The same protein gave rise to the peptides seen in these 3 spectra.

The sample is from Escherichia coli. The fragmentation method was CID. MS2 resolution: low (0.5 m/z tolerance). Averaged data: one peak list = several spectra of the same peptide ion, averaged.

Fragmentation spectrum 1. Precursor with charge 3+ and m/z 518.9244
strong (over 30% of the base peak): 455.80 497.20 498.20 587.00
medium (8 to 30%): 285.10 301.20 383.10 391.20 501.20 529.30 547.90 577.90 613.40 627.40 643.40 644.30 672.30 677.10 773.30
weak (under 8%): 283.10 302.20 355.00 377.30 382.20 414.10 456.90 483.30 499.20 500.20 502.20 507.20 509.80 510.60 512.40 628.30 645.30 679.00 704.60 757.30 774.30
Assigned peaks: y_3-H2O at 283.10 | y_3 at 301.20 | y_4-H2O at 382.20 | b_4 at 383.10 | y_8^2 at 455.80 | y_5 at 497.20 | y_9^2 at 529.30 | y_10-H2O^2 or b_10^2 at 577.90 | y_10^2 at 587.00 | y_11^2 at 643.40 | y_6 at 644.30 | y_12^2 at 679.00 | y_7 at 773.30 | y_7 iso1 at 774.30
Plausible peptides:
1. Q[Gln->pyro-Glu]SALDFHEFPVPGK, secure, 99%

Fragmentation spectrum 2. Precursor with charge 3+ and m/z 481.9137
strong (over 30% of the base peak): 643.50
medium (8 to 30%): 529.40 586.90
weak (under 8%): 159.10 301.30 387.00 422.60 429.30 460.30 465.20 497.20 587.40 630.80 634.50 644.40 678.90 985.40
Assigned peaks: b_2 at 159.10 | y_3 at 301.30 | y_11^3 at 429.30 | y_9^2 at 529.40 | y_10^2 at 586.90 | y_11^2 at 643.50 | y_12^2 at 678.90
Plausible peptides:
1. SALDFHEFPVPGK, secure, 99%

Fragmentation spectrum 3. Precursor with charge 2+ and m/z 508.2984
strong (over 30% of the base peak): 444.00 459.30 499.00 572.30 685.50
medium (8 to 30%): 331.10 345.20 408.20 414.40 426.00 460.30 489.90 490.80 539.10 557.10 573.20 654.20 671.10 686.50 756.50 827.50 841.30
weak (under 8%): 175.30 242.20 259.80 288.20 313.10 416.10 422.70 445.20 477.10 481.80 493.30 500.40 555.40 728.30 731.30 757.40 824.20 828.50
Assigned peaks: y_1 at 175.30 | b_3-H2O at 242.20 | y_2 at 288.20 | b_4-H2O at 313.10 | b_4 at 331.10 | y_3 at 345.20 | y_8^2 at 414.40 | b_5 at 444.00 | y_4 at 459.30 | y_4 iso1 at 460.30 | p-H2O^2 at 499.00 | y_5-NH3 at 555.40 | b_6 at 557.10 | y_5 at 572.30 | y_5 iso1 at 573.20 | b_7-NH3 at 654.20 | b_7 at 671.10 | y_6 at 685.50 | y_6 iso1 at 686.50 | b_8 at 728.30 | y_7 at 756.50 | y_7 iso1 at 757.40 | y_8 at 827.50 | y_8 iso1 at 828.50 | b_9 at 841.30
Plausible peptides:
1. STAAILNGLR, secure, 99%

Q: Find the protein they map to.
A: NADP-dependent malic enzyme (maeB, P76558).

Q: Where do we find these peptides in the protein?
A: QSALDFHEFPVPGK (7-20), SALDFHEFPVPGK (8-20), STAAILNGLR (170-179).

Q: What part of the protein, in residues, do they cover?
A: The peptides include 24 of the 759 residues of the protein (3%).